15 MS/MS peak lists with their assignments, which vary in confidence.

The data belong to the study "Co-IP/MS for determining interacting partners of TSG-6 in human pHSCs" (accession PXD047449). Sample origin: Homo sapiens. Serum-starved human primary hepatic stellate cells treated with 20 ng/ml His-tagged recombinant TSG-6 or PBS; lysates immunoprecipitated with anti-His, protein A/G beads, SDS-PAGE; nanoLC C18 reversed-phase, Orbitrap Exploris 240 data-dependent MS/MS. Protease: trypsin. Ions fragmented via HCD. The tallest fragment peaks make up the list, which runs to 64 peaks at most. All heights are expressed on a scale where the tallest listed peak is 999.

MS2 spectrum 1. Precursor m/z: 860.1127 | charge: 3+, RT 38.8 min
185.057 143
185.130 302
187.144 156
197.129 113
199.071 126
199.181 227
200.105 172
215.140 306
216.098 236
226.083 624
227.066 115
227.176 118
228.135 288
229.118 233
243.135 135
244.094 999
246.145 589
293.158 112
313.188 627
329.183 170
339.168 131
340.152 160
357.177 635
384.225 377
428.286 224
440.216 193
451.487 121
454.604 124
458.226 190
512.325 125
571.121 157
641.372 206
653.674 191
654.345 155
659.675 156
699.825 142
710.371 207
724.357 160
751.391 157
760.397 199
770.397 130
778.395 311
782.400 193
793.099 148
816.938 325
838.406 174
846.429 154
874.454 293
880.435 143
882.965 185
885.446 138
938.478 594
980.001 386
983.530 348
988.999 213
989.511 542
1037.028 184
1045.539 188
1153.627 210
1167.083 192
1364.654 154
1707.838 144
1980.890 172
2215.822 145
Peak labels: 246.145 y2+, 185.130 b2+, 313.188 b3+, 384.225 b4+, 512.325 b5+, 641.372 b6+, 770.397 b7+, 983.530 b9+, 1153.627 b11+, 760.397 b14++, 816.938 b15++, 874.454 b16++, 938.478 b17++, 988.999 b18++, 1045.539 b19++, 1167.083 b21++, 228.135 y2-H2O+, 229.118 y2-NH3+, 357.177 y3-H2O+, 751.391 b14-H2O++, 980.001 b18-H2O++, 1037.028 b19-NH3++, 187.144 TL-CO internal, 197.129 TL-H2O internal, 200.105 AQ internal, 215.140 TL internal, 216.098 EN-CO internal, 226.083 EN-H2O internal, 243.135 EL internal, 244.094 EN internal, 329.183 AKE internal, 458.226 AKEE internal
Call: LAQAKEENVGLHQTLDQTLNELN
Confidence in the match: secure
Alternative assignments: -
Chemical formula: C109H180N32O40
Bond coverage: 15 of 22
From protein: Tropomyosin alpha-4 chain (TPM4, P67936)
Position in protein: 224-246
Neutral mass: 2577.316 Da

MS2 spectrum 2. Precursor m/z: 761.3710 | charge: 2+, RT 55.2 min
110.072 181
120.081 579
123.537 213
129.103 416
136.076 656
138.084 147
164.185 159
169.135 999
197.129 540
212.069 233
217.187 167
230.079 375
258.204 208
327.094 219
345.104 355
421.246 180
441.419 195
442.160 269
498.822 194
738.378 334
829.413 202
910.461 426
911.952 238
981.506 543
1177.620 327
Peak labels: 738.378 y6+, 910.461 y8+, 981.506 y9+, 1177.620 y11+, 230.079 b2+, 345.104 b3+, 442.160 b4+, 129.103 y1-H2O+, 212.069 b2-H2O+, 327.094 b3-H2O+, 169.135 PV-CO internal, 197.129 PV internal, 120.081 F immonium
Call: [Formyl]-SNDPVATAFAEMLK
Confidence in the match: outside chance
Alternative assignments: S[Formyl]NDPVATAFAEMLK - outside chance
Neutral mass: 1520.727 Da

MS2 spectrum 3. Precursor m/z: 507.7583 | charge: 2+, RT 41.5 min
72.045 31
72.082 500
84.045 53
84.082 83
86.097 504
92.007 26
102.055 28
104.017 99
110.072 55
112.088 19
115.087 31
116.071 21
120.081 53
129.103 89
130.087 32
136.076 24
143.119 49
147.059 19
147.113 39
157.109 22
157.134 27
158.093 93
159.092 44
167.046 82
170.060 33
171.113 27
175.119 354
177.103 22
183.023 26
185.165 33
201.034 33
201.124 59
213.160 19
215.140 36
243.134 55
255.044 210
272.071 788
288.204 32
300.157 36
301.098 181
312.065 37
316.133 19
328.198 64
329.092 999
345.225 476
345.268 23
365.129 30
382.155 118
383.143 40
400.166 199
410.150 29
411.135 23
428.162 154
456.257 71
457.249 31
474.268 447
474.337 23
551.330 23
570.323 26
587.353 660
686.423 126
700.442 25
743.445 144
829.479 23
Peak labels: 175.119 y1+, 288.204 y2+, 345.225 y3+, 474.268 y4+, 587.353 y5+, 686.423 y6+, 743.445 y7+, 272.071 b2+, 329.092 b3+, 428.162 b4+, 157.109 y1-H2O+, 158.093 y1-NH3+, 328.198 y3-NH3+, 456.257 y4-H2O+, 570.323 y5-NH3+, 255.044 b2-NH3+, 312.065 b3-NH3+, 410.150 b4-H2O+, 411.135 b4-NH3+, 147.059 a1+, 301.098 a3+, 400.166 a4+, 143.119 GI-CO internal, 171.113 GI internal, 185.165 VL-CO internal, 213.160 VL internal, 215.140 LE-CO internal, 243.134 LE internal, 300.157 LEG internal, 72.082 V immonium, 84.045 E-H2O immonium, 86.097 L/I immonium, 102.055 E immonium, 112.088 R-NH3 immonium
Call: C[Propionamide]N[Ammonia-loss]GVLEGIR
Confidence in the match: probable
Alternative assignments: -
Chemical formula: C42H71N13O14S
Bond coverage: 7 of 8
Neutral mass: 1013.502 Da

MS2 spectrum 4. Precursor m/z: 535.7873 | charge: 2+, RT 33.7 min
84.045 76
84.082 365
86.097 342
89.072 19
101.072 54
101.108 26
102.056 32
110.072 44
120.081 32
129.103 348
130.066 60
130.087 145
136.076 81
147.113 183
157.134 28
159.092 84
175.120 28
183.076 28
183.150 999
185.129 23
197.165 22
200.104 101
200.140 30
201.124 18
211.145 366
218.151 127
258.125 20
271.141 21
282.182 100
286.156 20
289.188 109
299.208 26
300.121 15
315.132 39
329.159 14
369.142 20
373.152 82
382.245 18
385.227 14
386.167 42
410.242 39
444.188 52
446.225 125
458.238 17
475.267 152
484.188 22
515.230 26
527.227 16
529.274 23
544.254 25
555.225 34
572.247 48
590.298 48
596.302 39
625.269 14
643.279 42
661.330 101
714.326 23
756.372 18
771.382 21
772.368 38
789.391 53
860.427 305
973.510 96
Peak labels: 147.113 y1+, 218.151 y2+, 289.188 y3+, 475.267 y4+, 590.298 y5+, 661.330 y6+, 789.391 y7+, 860.427 y8+, 973.510 y9+, 211.145 b2+, 282.182 b3+, 410.242 b4+, 596.302 b6+, 129.103 y1-H2O+, 130.087 y1-NH3+, 200.140 y2-H2O+, 201.124 y2-NH3+, 458.238 y4-NH3+, 771.382 y7-H2O+, 772.368 y7-NH3+, 183.150 a2+, 382.245 a4+, 157.134 LA-CO internal, 185.129 LA internal, 200.104 AQ internal, 258.125 WA internal, 271.141 AQA internal, 315.132 QAD internal, 329.159 WAA internal, 373.152 ADW internal, 386.167 AQAD internal, 444.188 ADWA internal, 84.045 Q-NH3 immonium, 84.082 K-NH3 immonium, 86.097 L/I immonium, 101.072 Q immonium, 101.108 K immonium, 159.092 W immonium
Call: PLAQADWAAK
Confidence in the match: secure
Alternative assignments: -
Chemical formula: C49H75N13O14
Bond coverage: 9 of 9
From protein: Myosin-9 (MYH9, P35579)
Position in protein: 20-29
Neutral mass: 1069.560 Da

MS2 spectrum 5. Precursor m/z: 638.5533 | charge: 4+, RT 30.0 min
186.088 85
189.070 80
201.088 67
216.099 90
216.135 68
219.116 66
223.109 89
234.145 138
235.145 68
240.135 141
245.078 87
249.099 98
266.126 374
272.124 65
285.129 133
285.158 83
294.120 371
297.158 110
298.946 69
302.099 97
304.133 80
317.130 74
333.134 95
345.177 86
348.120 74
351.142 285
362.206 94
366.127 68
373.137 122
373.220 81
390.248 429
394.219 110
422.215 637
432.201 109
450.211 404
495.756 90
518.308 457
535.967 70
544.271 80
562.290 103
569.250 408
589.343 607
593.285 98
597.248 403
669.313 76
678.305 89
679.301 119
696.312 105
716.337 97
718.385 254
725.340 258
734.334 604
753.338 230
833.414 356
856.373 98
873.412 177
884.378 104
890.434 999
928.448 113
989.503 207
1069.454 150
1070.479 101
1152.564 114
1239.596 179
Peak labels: 390.248 y3+, 518.308 y4+, 589.343 y5+, 718.385 y6+, 240.135 y6+++, 833.414 y7+, 890.434 y8+, 989.503 y9+, 1152.564 y10+, 1239.596 y11+, 294.120 b2+, 351.142 b3+, 450.211 b4+, 597.248 b5+, 696.312 b6+, 753.338 b7+, 884.378 b8+, 1069.454 b10+, 373.220 y3-NH3+, 873.412 y8-NH3+, 333.134 b3-H2O+, 432.201 b4-H2O+, 678.305 b6-H2O+, 266.126 a2+, 422.215 a4+, 569.250 a5+, 725.340 a7+, 186.088 QG internal, 189.070 GM internal, 201.088 EA internal, 216.099 QS internal, 216.135 SK internal, 245.078 DE internal, 272.124 VGD internal, 285.158 QGV internal, 302.099 GDE internal, 304.133 GVM[Oxidation] internal, 317.130 MGQ internal, 373.137 GDEA internal
Call: [Formyl]-HQGVM[Oxidation]VGMGQKDSYVGDEAQSKR
Confidence in the match: favoured
Alternative assignments: -
Neutral mass: 2550.184 Da

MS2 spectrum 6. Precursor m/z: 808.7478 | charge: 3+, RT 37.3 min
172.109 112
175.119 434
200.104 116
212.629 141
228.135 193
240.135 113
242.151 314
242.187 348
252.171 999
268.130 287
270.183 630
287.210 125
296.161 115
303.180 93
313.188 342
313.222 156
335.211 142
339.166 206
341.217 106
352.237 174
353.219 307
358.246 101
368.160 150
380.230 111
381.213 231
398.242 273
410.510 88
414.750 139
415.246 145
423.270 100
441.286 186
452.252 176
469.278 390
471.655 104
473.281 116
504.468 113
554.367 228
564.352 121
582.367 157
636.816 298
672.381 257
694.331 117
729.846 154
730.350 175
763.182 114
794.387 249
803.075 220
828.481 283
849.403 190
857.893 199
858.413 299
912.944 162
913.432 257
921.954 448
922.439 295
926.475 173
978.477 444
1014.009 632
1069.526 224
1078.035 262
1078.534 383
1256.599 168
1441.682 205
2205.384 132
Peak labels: 175.119 y1+, 303.180 y2+, 473.281 y4+, 672.381 y6+, 828.481 y7+, 414.750 y7++, 636.816 y11++, 694.331 y12++, 729.846 y13++, 857.893 y15++, 921.954 y16++, 978.477 y17++, 1014.009 y18++, 1078.035 y19++, 270.183 b2+, 398.242 b3+, 469.278 b4+, 582.367 b5+, 926.475 y8-NH3+, 1441.682 y13-NH3+, 849.403 y15-NH3++, 912.944 y16-H2O++, 913.432 y16-NH3++, 1069.526 y19-NH3++, 252.171 b2-H2O+, 380.230 b3-H2O+, 381.213 b3-NH3+, 452.252 b4-NH3+, 564.352 b5-H2O+, 242.187 a2+, 441.286 a4+, 554.367 a5+, 803.075 p-NH3+++, 172.109 QA-CO internal, 200.104 QA internal, 242.151 IQ internal, 313.188 IQA internal, 730.350 y13++ isotope, 1078.534 y19++ isotope
Call: K[Formyl]IQALQQQADEAEDRAQGLQR
Confidence in the match: favoured
Alternative assignments: [Formyl]-KIQALQQQADEAEDRAQGLQR - outside chance
From protein: Tropomyosin alpha-4 chain (TPM4, P67936)
Position in protein: 13-33
Neutral mass: 2423.222 Da

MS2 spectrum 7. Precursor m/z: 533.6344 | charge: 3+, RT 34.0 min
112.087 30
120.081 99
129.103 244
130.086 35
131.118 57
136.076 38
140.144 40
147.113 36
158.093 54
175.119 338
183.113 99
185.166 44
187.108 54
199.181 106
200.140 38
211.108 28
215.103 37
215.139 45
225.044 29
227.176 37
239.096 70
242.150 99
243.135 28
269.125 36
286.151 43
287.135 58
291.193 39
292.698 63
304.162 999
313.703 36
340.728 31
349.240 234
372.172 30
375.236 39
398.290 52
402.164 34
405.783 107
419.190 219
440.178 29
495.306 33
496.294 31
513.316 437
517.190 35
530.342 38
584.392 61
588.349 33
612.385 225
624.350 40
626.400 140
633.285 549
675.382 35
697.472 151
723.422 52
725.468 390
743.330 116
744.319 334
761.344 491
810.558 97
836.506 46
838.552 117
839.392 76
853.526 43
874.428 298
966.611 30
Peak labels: none
Call: no confident match
Neutral mass: 1597.881 Da

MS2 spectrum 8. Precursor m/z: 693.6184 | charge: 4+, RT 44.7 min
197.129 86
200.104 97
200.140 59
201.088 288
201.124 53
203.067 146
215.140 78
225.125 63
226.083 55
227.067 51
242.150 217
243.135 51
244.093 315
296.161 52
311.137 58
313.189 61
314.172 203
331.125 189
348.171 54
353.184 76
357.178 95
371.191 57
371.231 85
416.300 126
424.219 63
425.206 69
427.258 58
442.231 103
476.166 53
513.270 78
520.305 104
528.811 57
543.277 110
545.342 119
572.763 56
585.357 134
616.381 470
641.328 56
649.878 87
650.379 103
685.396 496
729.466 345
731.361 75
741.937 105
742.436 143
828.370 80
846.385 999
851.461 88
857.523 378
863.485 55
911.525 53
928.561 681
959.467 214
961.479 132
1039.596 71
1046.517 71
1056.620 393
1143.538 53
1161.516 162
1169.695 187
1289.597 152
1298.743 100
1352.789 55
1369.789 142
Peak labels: 545.342 y5+, 729.466 y7+, 928.561 y9+, 1169.695 y12+, 585.357 y12++, 243.135 b2+, 357.178 b3+, 685.396 b6+, 911.525 y9-NH3+, 225.125 b2-H2O+, 215.140 a2+
Call: ELNKSIN[Deamidated]PDEAVAYGAAVQAAILIGDK
Confidence in the match: uncertain
Alternative assignments: ELNKSINPDEAVAYGAAVQAAILIGDK picked at isotope +1 - outside chance
Neutral mass: 2770.444 Da

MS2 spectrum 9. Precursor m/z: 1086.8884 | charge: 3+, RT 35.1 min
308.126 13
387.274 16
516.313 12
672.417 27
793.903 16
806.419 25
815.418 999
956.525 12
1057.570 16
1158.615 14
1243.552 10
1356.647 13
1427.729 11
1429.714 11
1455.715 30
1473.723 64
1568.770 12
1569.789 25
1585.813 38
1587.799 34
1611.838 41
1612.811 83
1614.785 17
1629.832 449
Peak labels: 1057.570 y9+, 1158.615 y10+, 1473.723 y12+, 1629.832 y13+, 815.418 y13++, 1455.715 y12-H2O+, 1611.838 y13-H2O+, 1612.811 y13-NH3+, 806.419 y13-H2O++
Call: AISKDHLYGTLDPN[Deamidated]TREWTDGLFTHVLR picked at isotope +2
Confidence in the match: uncertain
Alternative assignments: AISKDHLYGTLDPNTREWTDGLFTHVLR picked at isotope +3 - outside chance
Neutral mass: 3257.643 Da (M+2 peak)

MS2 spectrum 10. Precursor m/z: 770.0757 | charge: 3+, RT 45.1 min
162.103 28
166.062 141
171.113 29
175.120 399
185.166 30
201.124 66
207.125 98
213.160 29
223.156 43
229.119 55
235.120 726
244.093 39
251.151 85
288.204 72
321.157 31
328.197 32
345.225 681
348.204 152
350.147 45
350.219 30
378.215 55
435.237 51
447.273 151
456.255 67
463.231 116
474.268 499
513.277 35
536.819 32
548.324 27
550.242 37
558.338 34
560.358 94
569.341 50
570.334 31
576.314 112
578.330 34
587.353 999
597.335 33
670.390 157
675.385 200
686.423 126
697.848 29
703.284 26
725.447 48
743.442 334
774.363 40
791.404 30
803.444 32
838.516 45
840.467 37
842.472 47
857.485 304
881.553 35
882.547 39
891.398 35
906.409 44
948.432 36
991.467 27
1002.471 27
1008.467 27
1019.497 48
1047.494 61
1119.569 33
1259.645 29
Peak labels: 175.120 y1+, 288.204 y2+, 345.225 y3+, 474.268 y4+, 587.353 y5+, 686.423 y6+, 743.442 y7+, 857.485 y8+, 229.119 b2+, 463.231 b4+, 576.314 b5+, 675.385 b6+, 328.197 y3-NH3+, 456.255 y4-H2O+, 569.341 y5-H2O+, 840.467 y8-NH3+, 201.124 a2+, 435.237 a4+, 548.324 a5+, 171.113 GI internal, 185.166 LV-CO internal, 207.125 PH-CO internal, 213.160 LV internal, 223.156 HL-CO internal, 235.120 PH internal, 244.093 DQ internal, 251.151 HL internal, 348.204 PHL internal, 350.147 DPH internal, 350.219 HLV internal, 447.273 PHLV internal, 513.277 DQLR internal, 560.358 PHLVL internal
Call: LDPHLVLDQLRC[Trioxidation]NGVLEGIR
Confidence in the match: probable
Alternative assignments: -
Chemical formula: C98H166N30O32S
Bond coverage: 12 of 19
Neutral mass: 2307.205 Da

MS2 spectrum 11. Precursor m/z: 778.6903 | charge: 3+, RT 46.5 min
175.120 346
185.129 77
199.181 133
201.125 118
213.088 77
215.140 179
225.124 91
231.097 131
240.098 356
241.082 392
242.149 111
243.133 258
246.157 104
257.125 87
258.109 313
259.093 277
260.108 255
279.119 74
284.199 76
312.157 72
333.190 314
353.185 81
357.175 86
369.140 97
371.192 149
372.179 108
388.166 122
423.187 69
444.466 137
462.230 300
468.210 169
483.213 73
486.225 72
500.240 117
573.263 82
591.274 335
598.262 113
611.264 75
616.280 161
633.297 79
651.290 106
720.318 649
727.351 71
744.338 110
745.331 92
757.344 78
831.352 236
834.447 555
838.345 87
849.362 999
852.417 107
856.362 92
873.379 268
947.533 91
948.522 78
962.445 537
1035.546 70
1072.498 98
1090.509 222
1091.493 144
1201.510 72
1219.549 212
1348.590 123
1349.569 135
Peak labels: 175.120 y1+, 246.157 y2+, 333.190 y3+, 462.230 y4+, 591.274 y5+, 720.318 y6+, 849.362 y7+, 962.445 y8+, 1090.509 y9+, 1219.549 y10+, 1348.590 y11+, 260.108 b2+, 388.166 b3+, 616.280 b5+, 744.338 b6+, 873.379 b7+, 573.263 y5-H2O+, 831.352 y7-H2O+, 1072.498 y9-H2O+, 598.262 b5-H2O+, 215.140 EL-CO internal, 225.124 EL-H2O internal, 231.097 EE-CO internal, 240.098 QE-H2O internal, 241.082 EE-H2O internal, 242.149 IQ internal, 243.133 EL internal, 257.125 QQ internal, 258.109 QE internal, 259.093 EE internal, 353.185 IQE-H2O internal, 357.175 QN[Deamidated]I internal, 371.192 IQE internal, 372.179 ELE internal, 486.225 N[Deamidated]IQE internal, 500.240 QELE internal
Call: MQQN[Deamidated]IQELEEQLEEEESAR
Confidence in the match: probable
Alternative assignments: -
Chemical formula: C94H152N26O41S
Bond coverage: 16 of 18
From protein: Myosin-9 (MYH9, P35579)
Position in protein: 941-959
Neutral mass: 2333.049 Da

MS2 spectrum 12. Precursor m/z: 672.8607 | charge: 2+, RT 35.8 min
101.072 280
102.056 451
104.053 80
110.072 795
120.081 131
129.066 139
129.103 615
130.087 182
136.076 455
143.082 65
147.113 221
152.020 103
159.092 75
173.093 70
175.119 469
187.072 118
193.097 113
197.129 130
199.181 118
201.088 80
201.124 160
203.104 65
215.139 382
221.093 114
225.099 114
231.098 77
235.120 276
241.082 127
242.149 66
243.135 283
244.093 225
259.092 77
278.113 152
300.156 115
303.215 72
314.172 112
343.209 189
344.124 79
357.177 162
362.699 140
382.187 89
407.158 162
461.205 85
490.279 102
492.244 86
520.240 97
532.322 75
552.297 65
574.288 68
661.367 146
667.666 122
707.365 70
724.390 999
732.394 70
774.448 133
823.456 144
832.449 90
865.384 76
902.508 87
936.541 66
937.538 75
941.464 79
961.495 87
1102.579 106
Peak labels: 175.119 y1+, 303.215 y2+, 532.322 y4+, 661.367 y5+, 774.448 y6+, 902.508 y7+, 1102.579 y9+, 243.135 b2+, 314.172 b3+, 941.464 b8+, 102.056 a1+, 215.139 a2+, 101.072 Q immonium
Call: ELAEQLEQTKR
Confidence in the match: secure
Alternative assignments: -
Chemical formula: C56H97N17O21
Bond coverage: 9 of 10
From protein: Myosin-9 (MYH9, P35579)
Position in protein: 1200-1210
Neutral mass: 1343.707 Da

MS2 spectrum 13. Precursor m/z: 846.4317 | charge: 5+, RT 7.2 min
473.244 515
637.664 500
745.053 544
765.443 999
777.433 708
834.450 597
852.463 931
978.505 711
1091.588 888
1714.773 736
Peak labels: 765.443 y7+, 852.463 y8+, 777.433 b6+, 834.450 b7+, 978.505 b9+, 1091.588 b10+, 1714.773 y15-NH3+
Call: KYSVWIGGSILASLSTFQQMWISKQEYDESGPSIVHR
Confidence in the match: uncertain
Alternative assignments: -
Neutral mass: 4227.122 Da

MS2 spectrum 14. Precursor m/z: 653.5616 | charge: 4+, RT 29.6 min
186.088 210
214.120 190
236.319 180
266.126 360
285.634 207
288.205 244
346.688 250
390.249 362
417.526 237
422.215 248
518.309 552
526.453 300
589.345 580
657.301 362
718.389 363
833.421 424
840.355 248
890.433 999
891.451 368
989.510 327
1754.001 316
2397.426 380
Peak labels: 390.249 y3+, 518.309 y4+, 589.345 y5+, 718.389 y6+, 833.421 y7+, 890.433 y8+, 989.510 y9+, 266.126 b2+, 422.215 b4+, 186.088 QG internal
Call: HQGVMVGM[Oxidation]GQKDC[Propionamide]YVGDEAQSKR picked at isotope +1
Confidence in the match: uncertain
Alternative assignments: HQGVM[Oxidation]VGMGQKDC[Propionamide]YVGDEAQSKR picked at isotope +1 - uncertain
From protein: Beta-actin-like protein 2 (ACTBL2, Q562R1)
Position in protein: 41-63
Neutral mass: 2610.217 Da (M+1 peak)

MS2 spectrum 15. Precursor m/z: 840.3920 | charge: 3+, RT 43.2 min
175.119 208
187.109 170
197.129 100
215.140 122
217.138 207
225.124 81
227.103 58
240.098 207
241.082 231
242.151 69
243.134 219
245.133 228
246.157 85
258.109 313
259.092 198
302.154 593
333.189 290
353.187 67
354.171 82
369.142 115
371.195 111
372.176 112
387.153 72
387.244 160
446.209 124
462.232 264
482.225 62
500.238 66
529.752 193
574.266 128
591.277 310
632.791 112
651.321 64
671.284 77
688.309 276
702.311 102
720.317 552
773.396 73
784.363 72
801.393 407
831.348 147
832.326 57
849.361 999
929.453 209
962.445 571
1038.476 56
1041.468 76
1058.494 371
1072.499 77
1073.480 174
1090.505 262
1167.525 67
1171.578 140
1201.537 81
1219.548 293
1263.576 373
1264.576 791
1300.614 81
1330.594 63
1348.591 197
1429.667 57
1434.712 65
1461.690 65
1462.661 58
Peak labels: 175.119 y1+, 246.157 y2+, 333.189 y3+, 462.232 y4+, 591.277 y5+, 720.317 y6+, 849.361 y7+, 962.445 y8+, 1090.505 y9+, 1219.548 y10+, 1348.591 y11+, 446.209 b3+, 574.266 b4+, 688.309 b5+, 801.393 b6+, 929.453 b7+, 1058.494 b8+, 529.752 b8++, 1171.578 b9+, 1300.614 b10+, 1429.667 b11+, 702.311 y6-H2O+, 831.348 y7-H2O+, 832.326 y7-NH3+, 1072.499 y9-H2O+, 1073.480 y9-NH3+, 1201.537 y10-H2O+, 671.284 b5-NH3+, 784.363 b6-NH3+, 1041.468 b8-NH3+, 773.396 a6+, 215.140 EL-CO internal, 225.124 EL-H2O internal, 240.098 QE-H2O internal, 241.082 EE-H2O internal, 242.151 IQ internal, 243.134 EL internal, 258.109 QE internal, 259.092 EE internal, 369.142 EEQ-H2O internal, 371.195 IQE internal, 372.176 ELE internal, 387.153 EEQ internal, 500.238 QELE internal
Call: K[Carboxymethyl]MQQNIQELEEQLEEEESAR
Confidence in the match: favoured
Alternative assignments: -
Neutral mass: 2518.154 Da